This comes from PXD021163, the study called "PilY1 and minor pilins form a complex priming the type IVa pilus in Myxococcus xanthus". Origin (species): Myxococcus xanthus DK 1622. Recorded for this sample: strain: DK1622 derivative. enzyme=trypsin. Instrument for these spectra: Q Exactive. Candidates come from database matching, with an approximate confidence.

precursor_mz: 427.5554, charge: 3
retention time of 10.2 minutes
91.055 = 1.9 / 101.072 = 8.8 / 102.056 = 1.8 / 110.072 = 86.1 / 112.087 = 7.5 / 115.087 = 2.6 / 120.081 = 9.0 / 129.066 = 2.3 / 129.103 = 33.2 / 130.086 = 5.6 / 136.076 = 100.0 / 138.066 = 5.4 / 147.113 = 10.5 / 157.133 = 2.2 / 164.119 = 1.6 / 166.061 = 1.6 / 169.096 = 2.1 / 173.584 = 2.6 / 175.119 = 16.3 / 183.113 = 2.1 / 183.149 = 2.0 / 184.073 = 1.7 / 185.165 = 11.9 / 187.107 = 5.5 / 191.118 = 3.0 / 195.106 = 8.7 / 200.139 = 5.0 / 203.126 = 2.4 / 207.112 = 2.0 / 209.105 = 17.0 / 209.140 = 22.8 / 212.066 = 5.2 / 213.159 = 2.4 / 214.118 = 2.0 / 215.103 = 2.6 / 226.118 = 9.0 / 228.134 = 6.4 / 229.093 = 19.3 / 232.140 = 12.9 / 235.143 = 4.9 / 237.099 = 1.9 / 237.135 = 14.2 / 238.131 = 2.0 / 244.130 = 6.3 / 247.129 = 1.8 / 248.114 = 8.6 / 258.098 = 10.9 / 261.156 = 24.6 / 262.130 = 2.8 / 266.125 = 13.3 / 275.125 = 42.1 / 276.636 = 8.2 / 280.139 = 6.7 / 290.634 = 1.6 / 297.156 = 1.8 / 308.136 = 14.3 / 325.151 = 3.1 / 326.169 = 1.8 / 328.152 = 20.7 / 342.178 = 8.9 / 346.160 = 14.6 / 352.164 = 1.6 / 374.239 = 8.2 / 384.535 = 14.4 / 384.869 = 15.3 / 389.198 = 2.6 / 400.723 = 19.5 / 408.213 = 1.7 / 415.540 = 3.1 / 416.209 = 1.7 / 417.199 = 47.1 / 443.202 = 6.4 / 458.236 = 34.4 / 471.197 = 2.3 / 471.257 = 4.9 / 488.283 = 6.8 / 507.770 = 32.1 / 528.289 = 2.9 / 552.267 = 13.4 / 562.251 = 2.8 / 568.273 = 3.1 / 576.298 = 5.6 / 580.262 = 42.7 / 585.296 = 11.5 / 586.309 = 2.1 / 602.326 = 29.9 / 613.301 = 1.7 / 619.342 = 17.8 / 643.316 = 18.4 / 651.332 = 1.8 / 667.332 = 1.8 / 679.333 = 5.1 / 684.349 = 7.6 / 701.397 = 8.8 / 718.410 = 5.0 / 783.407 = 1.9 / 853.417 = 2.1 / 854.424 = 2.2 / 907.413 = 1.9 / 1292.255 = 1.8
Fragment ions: 110.072 [immonium H], 129.103 [y1-H2O], 130.086 [y1-NH3], 136.076 [immonium Y], 138.066 [b2++], 147.113 [y1], 173.584 [b3++], 200.139 [internal NL-CO], 209.105 [b4++], 214.118 [internal VN], 228.134 [internal NL], 229.093 [internal NN], 244.130 [y2-NH3], 247.129 [a2], 261.156 [y2], 275.125 [b2], 280.139 [internal HAA], 290.634 [b5++], 328.152 [b3-H2O], 342.178 [internal NNL], 346.160 [b3], 374.239 [y3], 417.199 [b4], 443.202 [internal HAAY], 471.257 [y4-NH3], 488.283 [y4], 552.267 [a5], 562.251 [b5-H2O], 580.262 [b5], 585.296 [y5-NH3], 602.326 [y5], 651.332 [a6], 679.333 [b6], 701.397 [y6], 907.413 [b8]
Peptide candidates: {"HHAAYVNNLNK": 0.99}
Molecular formula: C56H85N19O16 | Calculated mass: 1279.6422 Da | Error: +1.7 ppm | Share of listed intensity explained: 58% | From protein: Superoxide dismutase (sodB, Q1D2Y6) | Residues: 31-41 | Organism: Myxococcus xanthus | Measured neutral mass: 1279.644 Da | Order taken from the database: none